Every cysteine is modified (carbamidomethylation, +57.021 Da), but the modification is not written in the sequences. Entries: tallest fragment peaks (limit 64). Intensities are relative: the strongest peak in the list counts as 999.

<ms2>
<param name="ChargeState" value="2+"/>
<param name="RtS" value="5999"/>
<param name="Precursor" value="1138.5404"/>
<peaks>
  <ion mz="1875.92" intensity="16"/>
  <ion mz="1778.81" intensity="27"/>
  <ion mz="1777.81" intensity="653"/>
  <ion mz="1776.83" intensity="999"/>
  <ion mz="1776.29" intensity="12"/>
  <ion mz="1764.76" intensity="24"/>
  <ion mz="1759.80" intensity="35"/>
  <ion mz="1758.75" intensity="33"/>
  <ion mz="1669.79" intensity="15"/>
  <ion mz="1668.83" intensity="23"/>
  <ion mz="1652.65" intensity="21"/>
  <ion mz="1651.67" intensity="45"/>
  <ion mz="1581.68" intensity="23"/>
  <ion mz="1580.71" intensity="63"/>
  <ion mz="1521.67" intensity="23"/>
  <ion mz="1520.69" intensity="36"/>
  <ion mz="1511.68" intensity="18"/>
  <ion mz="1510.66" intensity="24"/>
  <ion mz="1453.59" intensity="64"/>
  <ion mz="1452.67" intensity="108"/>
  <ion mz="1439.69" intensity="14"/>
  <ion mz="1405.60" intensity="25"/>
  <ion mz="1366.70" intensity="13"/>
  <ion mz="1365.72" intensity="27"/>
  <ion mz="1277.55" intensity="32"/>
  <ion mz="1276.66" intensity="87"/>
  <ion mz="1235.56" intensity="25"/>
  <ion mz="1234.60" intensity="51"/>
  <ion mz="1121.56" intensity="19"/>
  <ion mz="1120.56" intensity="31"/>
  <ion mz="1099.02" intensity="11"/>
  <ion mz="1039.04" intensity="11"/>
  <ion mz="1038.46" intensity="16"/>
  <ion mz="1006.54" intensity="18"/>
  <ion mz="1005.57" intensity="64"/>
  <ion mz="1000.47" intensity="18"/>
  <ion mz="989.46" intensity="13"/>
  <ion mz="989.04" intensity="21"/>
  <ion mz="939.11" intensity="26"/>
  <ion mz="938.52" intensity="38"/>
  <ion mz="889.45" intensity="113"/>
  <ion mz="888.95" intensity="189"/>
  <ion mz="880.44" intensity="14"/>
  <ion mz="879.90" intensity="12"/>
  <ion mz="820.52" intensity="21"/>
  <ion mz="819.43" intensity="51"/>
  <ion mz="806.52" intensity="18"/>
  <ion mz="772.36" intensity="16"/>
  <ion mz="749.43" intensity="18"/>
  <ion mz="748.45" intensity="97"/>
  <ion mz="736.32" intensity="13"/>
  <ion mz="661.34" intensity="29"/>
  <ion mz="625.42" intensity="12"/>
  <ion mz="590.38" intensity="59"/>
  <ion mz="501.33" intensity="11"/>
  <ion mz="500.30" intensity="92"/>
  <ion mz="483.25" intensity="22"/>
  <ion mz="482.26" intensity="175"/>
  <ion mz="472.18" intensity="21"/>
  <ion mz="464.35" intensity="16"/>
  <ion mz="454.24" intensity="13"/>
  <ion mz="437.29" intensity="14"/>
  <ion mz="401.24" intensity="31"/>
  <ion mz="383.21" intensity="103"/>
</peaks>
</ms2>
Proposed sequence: AEVTVPVQSMNDWASAGSDLAK
Confidence: very high
Formula: C97H154N26O35S
Error: -5.6 ppm
Bond coverage: 13 of 21
Observed mass: 2275.066 Da
Order taken from the database: A1-V3, P6-V7, G17-K22
Peak identities: 383.21 -> b4-H2O+ | 401.24 -> b4+ | 472.18 -> a5+ | 482.26 -> b5-H2O+ | 500.30 -> b5+ | 501.33 -> b5+ isotope | 590.38 -> y6+ | 661.34 -> y7+ | 748.45 -> y8+ | 749.43 -> y8+ isotope | 806.52 -> b8-H2O+ | 819.43 -> y9+ | 820.52 -> y9+ isotope | 888.95 -> y17++ | 938.52 -> y18++ | 989.04 -> y19++ | 1005.57 -> y10+ | 1006.54 -> y10+ isotope | 1120.56 -> y11+ | 1121.56 -> y11+ isotope | 1234.60 -> y12+ | 1235.56 -> y12+ isotope | 1365.72 -> y13+ | 1366.70 -> y13+ isotope | 1439.69 -> b13-H2O+ | 1452.67 -> y14+ | 1453.59 -> y14+ isotope | 1510.66 -> b14-H2O+ | 1580.71 -> y15+ | 1581.68 -> y15+ isotope | 1668.83 -> b16-H2O+ | 1758.75 -> y17-H2O+ | 1776.83 -> y17+ | 1777.81 -> y17+ isotope

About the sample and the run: Source species: Prymnesium parvum. Cleaved with trypsin. The instrument was Orbitrap Fusion, and the fragmentation method was CID. Fragments were measured at unit resolution, so match them within 0.5 m/z.